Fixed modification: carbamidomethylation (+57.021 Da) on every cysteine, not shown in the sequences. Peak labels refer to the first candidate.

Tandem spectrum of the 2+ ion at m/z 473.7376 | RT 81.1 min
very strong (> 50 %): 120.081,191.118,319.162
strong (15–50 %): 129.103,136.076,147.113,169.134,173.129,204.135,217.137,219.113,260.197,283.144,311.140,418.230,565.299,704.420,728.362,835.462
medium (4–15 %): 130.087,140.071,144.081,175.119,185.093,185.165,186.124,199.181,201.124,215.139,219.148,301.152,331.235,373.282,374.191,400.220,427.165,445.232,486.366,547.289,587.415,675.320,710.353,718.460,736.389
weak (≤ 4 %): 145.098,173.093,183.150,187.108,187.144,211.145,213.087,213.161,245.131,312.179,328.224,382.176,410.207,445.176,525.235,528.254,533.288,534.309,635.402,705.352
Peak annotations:
* 147.113 = y1+
* 204.135 = y2+
* 319.162 = y3+
* 418.230 = y4+
* 565.299 = y5+
* 728.362 = y6+
* 219.113 = b2+
* 382.176 = b3+
* 129.103 = y1-H2O+
* 130.087 = y1-NH3+
* 186.124 = y2-H2O+
* 187.108 = y2-NH3+
* 301.152 = y3-H2O+
* 400.220 = y4-H2O+
* 191.118 = a2+
* 283.144 = internal FY-CO
* 311.140 = internal FY
* 410.207 = internal YFV
* 525.235 = internal YFVN[Deamidated]
* 120.081 = Imm-F
* 136.076 = Imm-Y
ID: AFYFVN[Deamidated]GK (firm, 99%)
PTMs: deamidation on N6; Matched intensity: 66%; Cleavages seen: 6 of 7; Protein's organism: Homo sapiens; Measured neutral mass: 945.461 Da; Order not fixed by the main ion series: A1-F2

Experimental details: Sample source (organism): Homo sapiens. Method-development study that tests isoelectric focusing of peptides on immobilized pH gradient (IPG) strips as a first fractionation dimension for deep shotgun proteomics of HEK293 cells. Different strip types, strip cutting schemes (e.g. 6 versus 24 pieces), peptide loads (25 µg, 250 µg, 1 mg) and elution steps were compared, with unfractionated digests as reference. The sample: run type: fraction series; strain: HEK293; material: cells; dose: 250 µg peptide; fraction: 04. Digest: trypsin. Dissociation method: HCD.